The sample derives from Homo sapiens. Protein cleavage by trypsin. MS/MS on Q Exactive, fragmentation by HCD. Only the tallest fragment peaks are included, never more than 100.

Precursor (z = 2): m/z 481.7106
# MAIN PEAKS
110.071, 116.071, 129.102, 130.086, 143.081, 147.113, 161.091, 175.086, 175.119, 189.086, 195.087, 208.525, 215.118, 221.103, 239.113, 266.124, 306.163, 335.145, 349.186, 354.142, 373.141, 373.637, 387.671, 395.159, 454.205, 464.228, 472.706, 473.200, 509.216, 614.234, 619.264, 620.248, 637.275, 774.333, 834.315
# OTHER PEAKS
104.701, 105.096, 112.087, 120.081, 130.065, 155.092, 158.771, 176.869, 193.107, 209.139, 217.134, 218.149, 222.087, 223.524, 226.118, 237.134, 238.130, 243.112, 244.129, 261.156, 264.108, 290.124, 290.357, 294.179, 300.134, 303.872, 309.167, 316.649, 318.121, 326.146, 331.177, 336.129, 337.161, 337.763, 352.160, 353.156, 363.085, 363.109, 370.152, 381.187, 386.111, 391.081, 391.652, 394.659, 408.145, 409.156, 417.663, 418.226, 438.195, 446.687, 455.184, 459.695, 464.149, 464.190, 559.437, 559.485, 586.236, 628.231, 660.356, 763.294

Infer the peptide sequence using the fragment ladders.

The precursor has m/z 481.7106 and charge 2+, which gives a neutral mass of 961.407 Da.

y ladder, starting at 19.018 for water plus a proton, read from the C-terminus:
y1 147.113: +128.095 = K
y(n) 349.186: +202.073 = a gap that could be A + M, or D + S
y(n) 509.216: +160.030 = C(+57.02)
y(n) 637.275: +128.059 = Q
y(n) 774.333: +137.058 = H
Gap between the last y ion and the whole peptide (MH+): 188.08 = a gap that could be G + M, or S + T

b series, N-terminal end first, starting from the mass of a proton (1.007):
b2 189.086: +188.079 = a gap that could be G + M, or S + T
b3 326.146: +137.060 = H
b4 454.205: +128.059 = Q
b5 614.234: +160.029 = C(+57.02)
Final b -> MH+ less water: 330.17 = a gap that this step does not resolve

What the steps support is {188.079}HQC[Carbamidomethyl]{202.073}K; they leave the rest open.

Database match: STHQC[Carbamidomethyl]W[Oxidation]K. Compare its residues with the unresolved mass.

ST weighs 188.080, for the gap of 188.079.
W[Oxidation] weighs 202.074, for the gap of 202.073.
Whole peptide: calculated 961.408 Da, measured 961.407.

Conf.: 90%
Fragment ions: imm. H = 110.071; y1-H2O = 129.102; y1-NH3 = 130.086; y1 = 147.113; a2 = 161.091; b2 = 189.086; int(TH-H2O) = 221.103; int(HQ-CO) = 238.130; int(TH) = 239.113; int(HQ) = 266.124; b3 = 326.146; y2-H2O = 331.177; y2 = 349.186; int(C[Carbamidomethyl]W[Oxidation]) = 363.109; y5++ = 387.671; y6++ = 438.195; b4 = 454.205; p-H2O++ = 472.706; p-NH3++ = 473.200; y3 = 509.216; a5 = 586.236; b5 = 614.234; y4-H2O = 619.264; y4-NH3 = 620.248; int(HQC[Carbamidomethyl]W[Oxidation]) = 628.231; y4 = 637.275; y5 = 774.333